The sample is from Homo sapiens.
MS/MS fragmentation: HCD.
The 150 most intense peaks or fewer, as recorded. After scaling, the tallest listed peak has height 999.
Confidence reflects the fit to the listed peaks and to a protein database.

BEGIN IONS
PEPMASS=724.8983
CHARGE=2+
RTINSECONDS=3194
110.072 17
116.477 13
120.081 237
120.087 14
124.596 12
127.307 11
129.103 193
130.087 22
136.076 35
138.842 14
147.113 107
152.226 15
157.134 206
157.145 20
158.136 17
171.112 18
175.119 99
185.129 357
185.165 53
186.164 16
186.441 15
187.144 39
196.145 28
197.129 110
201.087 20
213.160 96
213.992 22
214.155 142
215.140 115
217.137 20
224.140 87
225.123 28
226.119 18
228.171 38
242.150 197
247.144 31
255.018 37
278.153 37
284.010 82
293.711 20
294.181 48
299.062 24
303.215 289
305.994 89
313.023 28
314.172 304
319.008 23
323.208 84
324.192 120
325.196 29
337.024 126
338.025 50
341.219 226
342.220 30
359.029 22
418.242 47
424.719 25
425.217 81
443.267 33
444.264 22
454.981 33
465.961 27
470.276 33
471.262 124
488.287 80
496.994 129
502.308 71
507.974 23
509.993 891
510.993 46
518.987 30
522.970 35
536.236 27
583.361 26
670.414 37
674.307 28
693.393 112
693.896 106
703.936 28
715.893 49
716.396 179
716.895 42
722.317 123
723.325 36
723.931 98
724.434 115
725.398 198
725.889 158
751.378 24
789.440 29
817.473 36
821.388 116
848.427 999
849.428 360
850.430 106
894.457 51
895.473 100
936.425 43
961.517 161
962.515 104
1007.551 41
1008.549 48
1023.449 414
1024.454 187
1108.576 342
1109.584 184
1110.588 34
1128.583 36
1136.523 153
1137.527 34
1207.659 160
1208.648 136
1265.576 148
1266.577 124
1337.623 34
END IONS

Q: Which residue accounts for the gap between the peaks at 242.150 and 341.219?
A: Gap: 99.069 | Match: valine (V) | Residue mass: 99.068

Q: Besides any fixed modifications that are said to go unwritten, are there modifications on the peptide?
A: No.

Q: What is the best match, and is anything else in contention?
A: QLVFLPFADDKR
Certainty: secure, 99%

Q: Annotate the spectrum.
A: 120.08 [immonium F]; 175.12 [y1]; 185.17 [internal LV-CO]; 213.16 [internal LV]; 214.16 [a2]; 224.14 [b2-H2O]; 225.12 [b2-NH3]; 242.15 [b2]; 247.14 [internal VF]; 303.22 [y2]; 323.21 [b3-H2O]; 324.19 [b3-NH3]; 325.20 [b3-NH3 isotope]; 341.22 [b3]; 342.22 [b3 isotope]; 418.24 [y3]; 424.72 [y7++]; 470.28 [b4-H2O]; 471.26 [b4-NH3]; 488.29 [b4]; 583.36 [b5-H2O]; 715.89 [prec-H2O++]; 751.38 [y6]; 848.43 [y7]; 849.43 [y7 isotope]; 850.43 [y7 2nd isotope]; 961.52 [y8]; 962.52 [y8 isotope]; 1108.58 [y9]; 1109.58 [y9 isotope]; 1110.59 [y9 2nd isotope]; 1128.58 [b10-H2O]; 1207.66 [y10]

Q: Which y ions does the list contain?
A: y1, y2, y3, y6, y7, y8, y9 and y10.